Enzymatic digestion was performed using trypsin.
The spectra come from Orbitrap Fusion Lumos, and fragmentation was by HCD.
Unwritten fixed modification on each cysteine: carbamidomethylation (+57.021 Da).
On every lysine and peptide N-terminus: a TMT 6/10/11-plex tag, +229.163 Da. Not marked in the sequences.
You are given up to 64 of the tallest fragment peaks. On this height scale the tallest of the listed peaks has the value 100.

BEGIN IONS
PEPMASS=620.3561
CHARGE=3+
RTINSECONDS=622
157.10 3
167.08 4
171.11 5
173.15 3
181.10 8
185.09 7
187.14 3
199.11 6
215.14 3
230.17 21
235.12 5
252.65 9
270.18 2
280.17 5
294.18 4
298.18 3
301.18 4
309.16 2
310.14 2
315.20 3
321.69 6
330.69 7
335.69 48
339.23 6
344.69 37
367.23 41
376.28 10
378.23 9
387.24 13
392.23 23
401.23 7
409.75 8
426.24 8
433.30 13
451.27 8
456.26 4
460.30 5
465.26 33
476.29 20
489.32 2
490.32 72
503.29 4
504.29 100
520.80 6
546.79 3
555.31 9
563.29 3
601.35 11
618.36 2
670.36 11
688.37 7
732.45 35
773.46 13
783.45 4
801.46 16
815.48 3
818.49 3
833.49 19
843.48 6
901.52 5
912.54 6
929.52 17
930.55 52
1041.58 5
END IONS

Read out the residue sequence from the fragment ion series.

With m/z 620.3561 and charge 3+, the precursor has a neutral mass of 1858.046 Da.

Take water plus a proton (19.018) as the start and read the y series from the C-terminus:
y1 376.28: +357.26 = K(+229.16)
y2 433.30: +57.02 = G
y3 490.32: +57.02 = G
y5 732.45: +242.13 = a gap that could be E + L/I
y6 833.49: +101.04 = T
y7 930.55: +97.06 = P
What is left from the last y ion to MH+: 928.50 = a stretch that the mass alone does not identify

b series, N-terminal end first, starting from the mass of a proton (1.007):
b1 367.23: +366.22 = H with the terminal +229.16
b2 504.29: +137.06 = H
b4 688.37: +184.08 = a gap that could be P + S
b5 801.46: +113.09 = L/I
b6 929.52: +128.06 = Q

Combined: HH<gap 184.08>LQPT<gap 242.13>GGK. These steps give only the mass of each gap. Any L could be I.

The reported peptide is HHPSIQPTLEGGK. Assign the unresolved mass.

PS weighs 184.085, for the gap of 184.08.
LE weighs 242.127, for the gap of 242.13.
Peptide mass: 1858.047 Da (calculated).

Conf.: 99%
Peak annotations:
m/z 157.10: int. PS-CO
m/z 167.08: int. PS-H2O
m/z 171.11: int. PT-CO
m/z 181.10: int. PT-H2O
m/z 185.09: int. PS
m/z 187.14: int. TL-CO
m/z 199.11: int. PT
m/z 215.14: int. TL
m/z 230.17: whole tag
m/z 235.12: int. HP
m/z 252.65: b2++
m/z 280.17: int. PSI-H2O
m/z 298.18: int. PSI
m/z 301.18: b3++
m/z 335.69: b4-H2O++
m/z 339.23: a1
m/z 344.69: b4++
m/z 367.23: b1
m/z 376.28: y1
m/z 392.23: b5-H2O++
m/z 401.23: b5++
m/z 426.24: int. PSIQ
m/z 433.30: y2
m/z 456.26: b6-H2O++
m/z 465.26: b6++
m/z 476.29: a2
m/z 490.32: y3
m/z 504.29: b2
m/z 520.80: y8-H2O++
m/z 555.31: b8-H2O++
m/z 601.35: y4-H2O
m/z 670.36: b4-H2O
m/z 688.37: b4
m/z 732.45: y5
m/z 773.46: a5
m/z 783.45: b5-H2O
m/z 801.46: b5
m/z 815.48: y6-H2O
m/z 833.49: y6
m/z 901.52: a6
m/z 912.54: y7-H2O
m/z 929.52: b6
m/z 930.55: y7
m/z 1041.58: y8-NH3